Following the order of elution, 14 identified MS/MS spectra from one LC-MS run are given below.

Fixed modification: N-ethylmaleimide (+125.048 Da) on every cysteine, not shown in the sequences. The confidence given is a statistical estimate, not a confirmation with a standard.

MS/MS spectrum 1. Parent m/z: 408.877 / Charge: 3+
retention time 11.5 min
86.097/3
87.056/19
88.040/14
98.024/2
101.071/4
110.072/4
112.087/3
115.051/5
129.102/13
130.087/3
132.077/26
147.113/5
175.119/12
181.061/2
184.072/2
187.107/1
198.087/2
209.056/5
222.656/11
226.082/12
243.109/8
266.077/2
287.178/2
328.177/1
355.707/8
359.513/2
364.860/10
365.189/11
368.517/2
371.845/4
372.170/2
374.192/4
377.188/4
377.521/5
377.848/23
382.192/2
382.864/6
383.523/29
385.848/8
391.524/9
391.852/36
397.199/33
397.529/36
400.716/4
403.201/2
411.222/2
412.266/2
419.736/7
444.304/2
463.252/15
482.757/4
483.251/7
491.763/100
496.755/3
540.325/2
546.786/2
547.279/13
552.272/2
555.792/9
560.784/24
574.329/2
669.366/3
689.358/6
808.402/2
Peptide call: NQGSQHELRR (confident)
Modified residues: none; Elemental formula: C48H81N21O17; Bond coverage: 8 of 9; Measured neutral mass: 1223.609 Da
Interpreted peaks: 86.097 immonium L/I, 87.056 a1, 101.071 immonium Q, 110.072 immonium H, 112.087 immonium R-NH3, 175.119 y1, 222.656 y3²⁺, 226.082 b2-NH3, 243.109 b2, 287.178 y4²⁺, 328.177 y8³⁺, 355.707 y5²⁺, 403.201 precursor-NH3³⁺, 411.222 y6-NH3²⁺, 419.736 y6²⁺, 444.304 y3, 463.252 y7²⁺, 482.757 y8-H2O²⁺, 483.251 y8-NH3²⁺, 491.763 y8²⁺, 546.786 y9-H2O²⁺, 547.279 y9-NH3²⁺, 555.792 y9²⁺

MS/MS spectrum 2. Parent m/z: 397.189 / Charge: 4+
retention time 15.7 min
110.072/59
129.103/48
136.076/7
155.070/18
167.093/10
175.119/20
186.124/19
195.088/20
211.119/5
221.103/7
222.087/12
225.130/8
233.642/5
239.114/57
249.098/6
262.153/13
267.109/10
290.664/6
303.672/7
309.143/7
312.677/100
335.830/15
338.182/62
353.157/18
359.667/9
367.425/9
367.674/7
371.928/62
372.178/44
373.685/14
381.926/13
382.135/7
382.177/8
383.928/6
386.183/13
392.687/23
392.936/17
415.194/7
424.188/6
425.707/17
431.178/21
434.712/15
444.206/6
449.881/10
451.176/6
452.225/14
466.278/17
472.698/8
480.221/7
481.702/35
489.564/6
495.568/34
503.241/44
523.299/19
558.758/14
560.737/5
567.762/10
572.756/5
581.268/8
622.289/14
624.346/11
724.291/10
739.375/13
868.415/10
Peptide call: THNVEHEDTGKYR (confident)
Modified residues: none; Elemental formula: C66H100N22O24; Bond coverage: 12 of 12; From protein: Coatomer subunit beta (betaCOP, P45437); Measured neutral mass: 1584.727 Da
Interpreted peaks: 110.072 immonium H, 136.076 immonium Y, 175.119 y1, 186.124 GK internal, 211.119 a2, 221.103 b2-H2O, 225.130 y3-NH3²⁺, 233.642 y3²⁺, 239.114 b2, 249.098 EH-H2O internal, 262.153 y4²⁺, 267.109 EH internal, 303.672 y5-H2O²⁺, 312.677 y5²⁺, 335.830 y8³⁺, 338.182 y2, 353.157 b3, 359.667 b6²⁺, 371.928 y12⁴⁺, 372.178 y12⁴⁺ M+1, 382.135 HED internal, 392.687 precursor-H2O⁴⁺, 392.936 precursor-NH3⁴⁺, 424.188 b7²⁺, 425.707 y7-H2O²⁺, 434.712 y7²⁺, 449.881 y11³⁺, 452.225 b4, 466.278 y3, 472.698 b8-H2O²⁺, 480.221 HNVE internal, 481.702 b8²⁺, 495.568 y12³⁺, 503.241 y8²⁺, 523.299 y4, 558.758 y9-H2O²⁺, 560.737 b10²⁺, 567.762 y9²⁺, 581.268 b5, 624.346 y5, 739.375 y6, 868.415 y7

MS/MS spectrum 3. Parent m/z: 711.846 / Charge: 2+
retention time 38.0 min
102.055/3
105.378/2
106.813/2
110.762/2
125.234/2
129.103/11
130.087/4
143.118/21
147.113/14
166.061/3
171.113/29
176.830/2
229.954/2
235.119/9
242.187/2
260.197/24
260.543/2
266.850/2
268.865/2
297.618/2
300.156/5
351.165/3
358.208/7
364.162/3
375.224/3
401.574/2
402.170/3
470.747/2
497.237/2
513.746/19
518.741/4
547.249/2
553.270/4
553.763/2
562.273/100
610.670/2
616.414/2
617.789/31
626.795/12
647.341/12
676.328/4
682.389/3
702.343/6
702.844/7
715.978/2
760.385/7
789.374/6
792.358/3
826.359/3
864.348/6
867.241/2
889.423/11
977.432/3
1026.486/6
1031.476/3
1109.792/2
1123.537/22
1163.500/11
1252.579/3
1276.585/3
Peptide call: AVEPHEEQQDLK (confident)
Modified residues: none; Elemental formula: C60H95N17O23; Bond coverage: 10 of 11; From protein: Rabconnectin-3B, isoform A (Rbcn-3B, Q9W543); Measured neutral mass: 1421.677 Da
Interpreted peaks: 102.055 immonium E, 129.103 y1-H2O, 130.087 y1-NH3, 143.118 a2, 147.113 y1, 171.113 b2, 235.119 PH internal, 242.187 y2-H2O, 260.197 y2, 300.156 b3, 364.162 EPH internal, 375.224 y3, 513.746 y8²⁺, 553.270 y9-H2O²⁺, 553.763 y9-NH3²⁺, 562.273 y9²⁺, 617.789 y10-H2O²⁺, 626.795 y10²⁺, 676.328 y11²⁺, 702.844 precursor-H2O²⁺, 760.385 y6, 792.358 b7, 889.423 y7, 1026.486 y8, 1123.537 y9, 1163.500 b10, 1252.579 y10, 1276.585 b11

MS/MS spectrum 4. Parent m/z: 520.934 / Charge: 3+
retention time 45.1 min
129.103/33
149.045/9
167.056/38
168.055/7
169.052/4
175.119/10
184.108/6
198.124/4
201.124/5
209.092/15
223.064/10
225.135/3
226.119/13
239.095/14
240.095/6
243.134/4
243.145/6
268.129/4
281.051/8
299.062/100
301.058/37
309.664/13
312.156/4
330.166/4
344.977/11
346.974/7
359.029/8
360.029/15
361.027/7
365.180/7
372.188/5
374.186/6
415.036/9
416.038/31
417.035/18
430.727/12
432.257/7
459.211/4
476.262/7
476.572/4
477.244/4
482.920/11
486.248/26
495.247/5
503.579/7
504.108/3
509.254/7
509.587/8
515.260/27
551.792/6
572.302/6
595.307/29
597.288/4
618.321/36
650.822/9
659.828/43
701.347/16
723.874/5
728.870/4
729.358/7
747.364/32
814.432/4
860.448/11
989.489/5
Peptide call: NKESLEIEGEKER (confident)
Modified residues: none; Elemental formula: C64H109N19O26; Bond coverage: 10 of 12; From protein: Kismet, isoform C (kis, B7Z002); Measured neutral mass: 1559.780 Da
Interpreted peaks: 175.119 y1, 201.124 SL internal, 225.135 b2-H2O, 226.119 b2-NH3, 243.134 LE internal, 243.145 b2, 309.664 y5²⁺, 312.156 ESL-H2O internal, 330.166 ESL internal, 365.180 y6-H2O²⁺, 372.188 b3, 374.186 y6²⁺, 430.727 y7²⁺, 432.257 y3, 459.211 ESLE internal, 482.920 y12³⁺, 486.248 y8-H2O²⁺, 495.247 y8²⁺, 515.260 precursor-NH3³⁺, 551.792 y9²⁺, 572.302 b5, 595.307 y10²⁺, 618.321 y5, 650.822 y11-H2O²⁺, 659.828 y11²⁺, 701.347 b6, 723.874 y12²⁺, 729.358 y6-H2O, 747.364 y6, 814.432 b7, 860.448 y7, 989.489 y8

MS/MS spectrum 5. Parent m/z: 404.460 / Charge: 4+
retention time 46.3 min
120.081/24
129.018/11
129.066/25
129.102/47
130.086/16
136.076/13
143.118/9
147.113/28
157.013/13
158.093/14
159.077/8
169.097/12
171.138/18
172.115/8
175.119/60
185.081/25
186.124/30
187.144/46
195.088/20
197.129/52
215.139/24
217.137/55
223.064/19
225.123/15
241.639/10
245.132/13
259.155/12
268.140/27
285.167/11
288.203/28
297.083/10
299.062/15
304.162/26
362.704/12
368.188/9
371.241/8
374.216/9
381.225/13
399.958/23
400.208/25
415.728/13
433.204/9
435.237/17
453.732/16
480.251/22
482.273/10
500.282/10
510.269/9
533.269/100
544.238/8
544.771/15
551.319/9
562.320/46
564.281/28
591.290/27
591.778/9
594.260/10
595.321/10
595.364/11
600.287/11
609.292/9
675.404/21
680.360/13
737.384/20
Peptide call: QRIEEERLQEER (confident)
Modified residues: none; Elemental formula: C65H111N23O25; Bond coverage: 8 of 11; From protein: RE24907p (Saf-B, Q8IGV1); Measured neutral mass: 1613.811 Da
Interpreted peaks: 158.093 y1-NH3, 175.119 y1, 268.140 b2-NH3, 285.167 b2, 304.162 y2, 381.225 b3-NH3, 399.958 precursor-H2O⁴⁺, 400.208 precursor-NH3⁴⁺, 415.728 y6²⁺, 433.204 y3, 480.251 y7²⁺, 510.269 b4-NH3, 544.238 y4-NH3, 544.771 y8²⁺, 600.287 y9-H2O²⁺, 609.292 y9²⁺

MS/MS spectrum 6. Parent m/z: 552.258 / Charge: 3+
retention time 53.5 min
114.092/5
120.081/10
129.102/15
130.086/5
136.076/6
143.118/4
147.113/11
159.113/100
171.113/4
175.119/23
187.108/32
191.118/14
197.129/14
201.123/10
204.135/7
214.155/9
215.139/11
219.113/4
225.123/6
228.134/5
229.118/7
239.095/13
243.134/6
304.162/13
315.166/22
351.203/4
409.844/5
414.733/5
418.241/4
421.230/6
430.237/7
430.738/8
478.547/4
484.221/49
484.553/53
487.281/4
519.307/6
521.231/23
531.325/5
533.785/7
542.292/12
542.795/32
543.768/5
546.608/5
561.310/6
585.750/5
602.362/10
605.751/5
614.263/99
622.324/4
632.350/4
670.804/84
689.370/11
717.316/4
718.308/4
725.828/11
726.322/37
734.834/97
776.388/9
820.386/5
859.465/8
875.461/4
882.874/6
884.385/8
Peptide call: SVQIGESCHREER (confident)
Modified residues: only the fixed ones; Elemental formula: C66H107N23O25S; Bond coverage: 7 of 12; Measured neutral mass: 1653.752 Da
Interpreted peaks: 143.118 IG-CO internal, 159.113 a2, 171.113 IG internal, 175.119 y1, 187.108 b2, 228.134 VQ internal, 304.162 y2, 315.166 b3, 521.231 y7²⁺, 585.750 y8²⁺, 605.751 y9-NH3²⁺, 614.263 y9²⁺, 670.804 y10²⁺, 725.828 y11-H2O²⁺, 726.322 y11-NH3²⁺, 734.834 y11²⁺

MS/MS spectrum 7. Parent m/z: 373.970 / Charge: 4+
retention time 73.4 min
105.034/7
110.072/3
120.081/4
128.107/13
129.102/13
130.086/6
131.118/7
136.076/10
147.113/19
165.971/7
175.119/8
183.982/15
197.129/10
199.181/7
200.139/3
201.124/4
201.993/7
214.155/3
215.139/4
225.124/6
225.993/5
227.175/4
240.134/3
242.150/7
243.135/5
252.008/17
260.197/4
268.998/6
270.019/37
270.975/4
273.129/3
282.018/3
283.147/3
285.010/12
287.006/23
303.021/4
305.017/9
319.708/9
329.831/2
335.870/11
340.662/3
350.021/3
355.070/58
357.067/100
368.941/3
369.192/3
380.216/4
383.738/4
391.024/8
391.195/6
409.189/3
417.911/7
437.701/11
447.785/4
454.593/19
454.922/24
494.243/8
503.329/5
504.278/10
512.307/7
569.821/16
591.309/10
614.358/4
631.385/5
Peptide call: LQIDEKQPLRPR (fairly confident)
Modified residues: none; Elemental formula: C65H113N21O19; Bond coverage: 7 of 11; From protein: Glucosidase II subunit alpha (GCS2alpha, Q7KMM4); Measured neutral mass: 1491.851 Da
Interpreted peaks: 175.119 y1, 214.155 a2, 225.124 b2-NH3, 242.150 b2, 319.708 y5²⁺, 380.216 y9³⁺, 383.738 y6²⁺, 417.911 y10³⁺, 447.785 y7²⁺, 512.307 y8²⁺, 569.821 y9²⁺

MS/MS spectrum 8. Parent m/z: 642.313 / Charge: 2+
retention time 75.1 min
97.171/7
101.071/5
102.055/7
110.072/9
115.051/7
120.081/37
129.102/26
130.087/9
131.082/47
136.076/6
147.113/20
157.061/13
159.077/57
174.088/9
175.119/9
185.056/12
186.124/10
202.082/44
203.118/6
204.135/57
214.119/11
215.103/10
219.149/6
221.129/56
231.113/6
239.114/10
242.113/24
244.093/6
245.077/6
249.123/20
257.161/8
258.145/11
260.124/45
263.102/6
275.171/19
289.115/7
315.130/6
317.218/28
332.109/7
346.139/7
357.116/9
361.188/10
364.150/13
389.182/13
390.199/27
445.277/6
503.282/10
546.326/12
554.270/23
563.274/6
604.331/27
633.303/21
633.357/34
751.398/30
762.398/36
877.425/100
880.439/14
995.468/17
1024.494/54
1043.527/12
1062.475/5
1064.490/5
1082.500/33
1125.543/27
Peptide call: SATFDESTQIGK (fairly confident)
Modified residues: none; Elemental formula: C54H86N14O22; Bond coverage: 10 of 11; From protein: DENN domain-containing protein Crag (Crag, Q9W3D3); Measured neutral mass: 1282.611 Da
Interpreted peaks: 101.071 immonium Q, 102.055 immonium E, 120.081 immonium F, 129.102 y1-H2O, 130.087 y1-NH3, 131.082 a2, 147.113 y1, 159.077 b2, 186.124 y2-H2O, 204.135 y2, 221.129 TF-CO internal, 231.113 TF-H2O internal, 242.113 b3-H2O, 245.077 DE internal, 249.123 TF internal, 260.124 b3, 263.102 FD internal, 317.218 y3, 332.109 DES internal, 346.139 TFD-H2O internal, 364.150 TFD internal, 389.182 b4-H2O, 445.277 y4, 546.326 y5, 554.270 y10-H2O²⁺, 563.274 y10²⁺, 633.303 precursor-H2O²⁺, 633.357 y6, 762.398 y7, 877.425 y8, 1024.494 y9, 1062.475 b10-H2O, 1125.543 y10

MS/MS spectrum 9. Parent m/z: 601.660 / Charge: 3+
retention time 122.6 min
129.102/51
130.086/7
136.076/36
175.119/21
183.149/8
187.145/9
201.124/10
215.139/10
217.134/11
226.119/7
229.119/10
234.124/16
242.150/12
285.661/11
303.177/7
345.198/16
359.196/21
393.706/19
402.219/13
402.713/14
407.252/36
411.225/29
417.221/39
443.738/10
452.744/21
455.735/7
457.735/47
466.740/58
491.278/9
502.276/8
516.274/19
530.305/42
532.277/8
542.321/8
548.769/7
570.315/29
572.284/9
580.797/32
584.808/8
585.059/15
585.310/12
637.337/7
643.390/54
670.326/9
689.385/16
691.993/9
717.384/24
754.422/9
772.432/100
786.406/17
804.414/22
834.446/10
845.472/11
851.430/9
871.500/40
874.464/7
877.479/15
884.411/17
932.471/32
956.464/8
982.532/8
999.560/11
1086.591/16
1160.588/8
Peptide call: RLHYFSQVELLNQR (confident)
Modified residues: none; Elemental formula: C81H127N25O22; Bond coverage: 11 of 13; From protein: Conserved oligomeric Golgi complex subunit 3 (Cog3, Q961G1); Measured neutral mass: 1801.958 Da
Interpreted peaks: 136.076 immonium Y, 175.119 y1, 201.124 VE-CO internal, 229.119 VE internal, 285.661 b4²⁺, 303.177 y2, 359.196 b5²⁺, 393.706 b6-H2O²⁺, 402.713 b6²⁺, 407.252 b3, 417.221 y3, 457.735 b7-H2O²⁺, 466.740 b7²⁺, 491.278 y8-H2O²⁺, 516.274 b8²⁺, 530.305 y4, 542.321 a4, 570.315 b4, 572.284 b9-NH3²⁺, 580.797 b9²⁺, 637.337 b10²⁺, 643.390 y5, 689.385 a5, 717.384 b5, 754.422 y6-H2O, 772.432 y6, 786.406 b6-H2O, 804.414 b6, 871.500 y7, 932.471 b7, 982.532 y8-NH3, 999.560 y8, 1086.591 y9, 1160.588 b9

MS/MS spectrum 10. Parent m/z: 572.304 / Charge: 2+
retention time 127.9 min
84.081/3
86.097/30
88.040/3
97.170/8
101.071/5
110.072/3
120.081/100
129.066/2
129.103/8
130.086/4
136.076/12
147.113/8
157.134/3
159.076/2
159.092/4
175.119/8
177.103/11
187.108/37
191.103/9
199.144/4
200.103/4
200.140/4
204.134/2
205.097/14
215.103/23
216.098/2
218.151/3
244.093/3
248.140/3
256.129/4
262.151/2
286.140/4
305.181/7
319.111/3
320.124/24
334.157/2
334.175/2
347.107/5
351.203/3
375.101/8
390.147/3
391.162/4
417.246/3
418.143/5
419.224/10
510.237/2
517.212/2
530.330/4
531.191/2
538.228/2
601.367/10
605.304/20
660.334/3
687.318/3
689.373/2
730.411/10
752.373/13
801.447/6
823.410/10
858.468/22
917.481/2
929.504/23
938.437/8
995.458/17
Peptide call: DVAGAEALLER (confident)
Modified residues: none; Elemental formula: C48H82N14O18; Bond coverage: 8 of 10; From protein: Spectrin alpha chain (alpha-Spec, P13395); Measured neutral mass: 1142.593 Da
Interpreted peaks: 86.097 immonium L/I, 88.040 a1, 175.119 y1, 187.108 a2, 200.103 AGA internal, 215.103 b2, 286.140 b3, 417.246 y3, 530.330 y4, 601.367 y5, 730.411 y6, 801.447 y7, 858.468 y8, 929.504 y9
Probably mixed in: FGDAFWNSAK (2+), giving 147.113 y1, 205.097 b2, 218.151 y2, 305.181 y3, 320.124 b3, 391.162 b4, 419.224 y4, 538.228 b5, 605.304 y5, 752.373 y6, 823.410 y7, 938.437 y8, 995.458 y9

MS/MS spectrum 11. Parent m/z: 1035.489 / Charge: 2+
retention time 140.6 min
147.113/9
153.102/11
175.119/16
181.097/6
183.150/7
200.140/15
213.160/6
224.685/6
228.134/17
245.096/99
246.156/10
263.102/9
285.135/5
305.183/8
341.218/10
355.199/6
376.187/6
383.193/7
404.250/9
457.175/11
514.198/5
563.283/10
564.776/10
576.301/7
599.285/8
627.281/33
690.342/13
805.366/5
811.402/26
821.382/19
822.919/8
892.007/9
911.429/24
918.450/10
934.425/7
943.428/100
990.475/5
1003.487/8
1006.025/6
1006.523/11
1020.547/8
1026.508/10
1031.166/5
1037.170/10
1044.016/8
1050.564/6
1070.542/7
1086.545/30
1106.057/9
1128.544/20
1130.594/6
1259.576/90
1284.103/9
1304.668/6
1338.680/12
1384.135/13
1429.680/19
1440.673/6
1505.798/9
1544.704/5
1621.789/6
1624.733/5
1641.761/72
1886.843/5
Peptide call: ALPM[Oxidation]PDGLPEDIDNGDVSAK (confident)
Modified residues: oxidation on M4; Elemental formula: C87H140N22O34S; Bond coverage: 12 of 19; From protein: Eukaryotic translation elongation factor 2 (eEF2, P13060); Measured neutral mass: 2068.963 Da
Interpreted peaks: 147.113 y1, 200.140 y2-H2O, 245.096 PM[Oxidation] internal, 305.183 y3, 383.193 PDGL internal, 404.250 y4, 457.175 PM[Oxidation]PD internal, 514.198 PM[Oxidation]PDG internal, 576.301 y6, 627.281 PM[Oxidation]PDGL internal, 690.342 y7, 805.366 y8, 811.402 b8, 821.382 y16²⁺, 911.429 y18-CH4SO²⁺, 918.450 y9, 934.425 y18-H2O²⁺, 943.428 y18²⁺, 1003.487 precursor-CH4SO²⁺, 1259.576 y12, 1429.680 y14, 1544.704 y15, 1624.733 y16-NH3, 1641.761 y16

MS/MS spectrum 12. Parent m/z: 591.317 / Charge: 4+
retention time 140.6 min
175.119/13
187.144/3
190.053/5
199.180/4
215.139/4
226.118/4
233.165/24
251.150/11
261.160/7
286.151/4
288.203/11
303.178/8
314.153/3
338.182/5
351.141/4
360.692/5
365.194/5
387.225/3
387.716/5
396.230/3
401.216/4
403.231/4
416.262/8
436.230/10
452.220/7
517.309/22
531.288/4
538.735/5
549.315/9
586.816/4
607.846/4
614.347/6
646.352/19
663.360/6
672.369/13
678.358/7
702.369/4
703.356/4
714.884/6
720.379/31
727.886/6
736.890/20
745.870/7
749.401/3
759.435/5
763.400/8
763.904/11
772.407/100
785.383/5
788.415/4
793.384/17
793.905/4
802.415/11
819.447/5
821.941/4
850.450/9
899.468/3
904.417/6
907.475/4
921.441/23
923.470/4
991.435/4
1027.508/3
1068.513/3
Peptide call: IHNALNGVAEEREGLLETIQR (confident)
Modified residues: none; Elemental formula: C100H168N32O34; Bond coverage: 17 of 20; Measured neutral mass: 2361.239 Da
Interpreted peaks: 175.119 y1, 187.144 TI-CO internal, 215.139 TI internal, 251.150 b2, 286.151 y2-NH3, 303.178 y2, 360.692 b7²⁺, 365.194 b3, 416.262 y3, 436.230 b4, 517.309 y4, 549.315 b5, 586.816 precursor-H2O⁴⁺, 607.846 y10²⁺, 646.352 y5, 663.360 b6, 672.369 y11²⁺, 702.369 b7-H2O, 703.356 b7-NH3, 720.379 b7, 727.886 y12-H2O²⁺, 736.890 y12²⁺, 745.870 b14²⁺, 759.435 y6, 763.400 y13-H2O²⁺, 763.904 y13-H2O²⁺ M+1, 772.407 y13²⁺, 793.905 b15-NH3²⁺, 802.415 b15²⁺, 819.447 b8, 821.941 y14²⁺, 850.450 y15²⁺, 907.475 y16²⁺, 923.470 b17²⁺

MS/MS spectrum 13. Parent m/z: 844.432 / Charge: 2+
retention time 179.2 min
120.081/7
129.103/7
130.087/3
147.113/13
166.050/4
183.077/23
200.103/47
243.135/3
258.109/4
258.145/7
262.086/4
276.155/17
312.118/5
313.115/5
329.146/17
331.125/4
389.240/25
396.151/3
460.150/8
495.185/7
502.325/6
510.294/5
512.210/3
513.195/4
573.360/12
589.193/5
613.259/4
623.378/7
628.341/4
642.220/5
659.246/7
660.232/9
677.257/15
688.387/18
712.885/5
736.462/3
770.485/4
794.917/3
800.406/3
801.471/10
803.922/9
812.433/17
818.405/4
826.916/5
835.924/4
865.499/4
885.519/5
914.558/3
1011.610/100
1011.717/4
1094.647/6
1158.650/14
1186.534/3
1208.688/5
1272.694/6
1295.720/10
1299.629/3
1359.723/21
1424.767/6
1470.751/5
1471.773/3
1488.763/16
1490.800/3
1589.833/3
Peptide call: AQESNM[Oxidation]PLLDAILEK (confident)
Modified residues: oxidation on M6; Elemental formula: C72H122N18O26S; Bond coverage: 13 of 14; Measured neutral mass: 1686.849 Da
Interpreted peaks: 129.103 y1-H2O, 130.087 y1-NH3, 147.113 y1, 183.077 b2-NH3, 200.103 b2, 243.135 LE internal, 258.109 QE internal, 258.145 y2-H2O, 262.086 NM[Oxidation] internal, 276.155 y2, 312.118 b3-NH3, 313.115 ESN-H2O internal, 329.146 b3, 331.125 ESN internal, 389.240 y3, 502.325 y4, 510.294 PLLDA internal, 512.210 b5-H2O, 513.195 b5-NH3, 573.360 y5, 613.259 b6-CH4SO, 623.378 PLLDAI internal, 628.341 y11-NH3²⁺, 659.246 b6-H2O, 660.232 b6-NH3, 677.257 b6, 688.387 y6, 800.406 y14-NH3²⁺, 801.471 y7, 812.433 precursor-CH4SO²⁺, 835.924 precursor-NH3²⁺, 914.558 y8, 1011.610 y9, 1094.647 y10-CH4SO, 1158.650 y10, 1186.534 b11, 1208.688 y11-CH4SO, 1272.694 y11, 1295.720 y12-CH4SO, 1299.629 b12, 1359.723 y12, 1424.767 y13-CH4SO, 1470.751 y13-H2O, 1488.763 y13

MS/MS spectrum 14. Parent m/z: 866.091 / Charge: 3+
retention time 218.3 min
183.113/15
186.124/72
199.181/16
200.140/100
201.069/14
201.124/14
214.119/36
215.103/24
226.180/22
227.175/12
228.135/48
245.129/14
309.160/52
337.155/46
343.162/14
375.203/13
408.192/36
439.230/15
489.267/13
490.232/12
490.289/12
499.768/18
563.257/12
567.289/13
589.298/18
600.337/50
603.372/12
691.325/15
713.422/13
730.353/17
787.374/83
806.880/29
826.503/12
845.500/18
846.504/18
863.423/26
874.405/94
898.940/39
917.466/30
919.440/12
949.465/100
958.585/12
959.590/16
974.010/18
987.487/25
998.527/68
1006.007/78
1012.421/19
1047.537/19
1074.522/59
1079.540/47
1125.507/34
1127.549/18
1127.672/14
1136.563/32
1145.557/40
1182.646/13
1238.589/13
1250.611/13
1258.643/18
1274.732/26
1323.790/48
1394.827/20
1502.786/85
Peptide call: NVPFFYACSALLASLSGYQYTR (fairly confident)
Modified residues: only the fixed ones; Elemental formula: C121H174N28O34S; Bond coverage: 10 of 21; Measured neutral mass: 2595.251 Da
Interpreted peaks: 186.124 a2, 214.119 b2, 439.230 y3, 567.289 y4, 730.353 y5, 787.374 y6, 874.405 y7, 987.487 y8, 1074.522 y9, 1127.549 y10-H2O, 1145.557 y10, 1258.643 y11

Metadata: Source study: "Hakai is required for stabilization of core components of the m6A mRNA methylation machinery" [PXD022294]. Species of origin: Drosophila melanogaster. The sample: strain: S2R+; material: cells; genotype: control knockdown (lacZ dsRNA). Cleavage enzyme: trypsin. MS instrument: Q Exactive Plus | fragmentation: HCD.